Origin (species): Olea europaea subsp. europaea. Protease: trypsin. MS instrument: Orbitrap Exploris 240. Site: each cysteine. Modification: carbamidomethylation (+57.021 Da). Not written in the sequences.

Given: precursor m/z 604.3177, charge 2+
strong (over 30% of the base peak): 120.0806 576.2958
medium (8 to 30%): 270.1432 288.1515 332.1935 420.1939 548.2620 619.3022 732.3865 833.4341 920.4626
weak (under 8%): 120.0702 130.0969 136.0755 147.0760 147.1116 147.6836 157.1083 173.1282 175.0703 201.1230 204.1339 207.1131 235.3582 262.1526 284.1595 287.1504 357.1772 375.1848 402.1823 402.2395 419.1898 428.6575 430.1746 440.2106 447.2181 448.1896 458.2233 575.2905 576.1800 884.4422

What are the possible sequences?
  SSISTLATN[+0.9840]GAGK (confidence 90%)

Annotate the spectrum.
920.4626 y10, 619.3022 y7, 833.4341 y9, 732.3865 y8, 332.1935 y4, 270.1432 b3-H2O, 288.1515 b3, 548.2620 y6, 175.0703 b2, 447.2181 y5, 147.0760 a2, 204.1339 y2, 375.1848 b4, 147.1116 y1, 458.2233 b5-H2O, 357.1772 b4-H2O

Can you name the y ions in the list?
y1, y2, y4, y5, y6, y7, y8, y9 and y10.

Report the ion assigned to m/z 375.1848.
The ion at m/z 375.1848 is b4, corresponding to the first 4 residues (SSIS), charge 1+.

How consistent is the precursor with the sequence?
The error is +9.6 ppm, given a calculated m/z of 604.3119.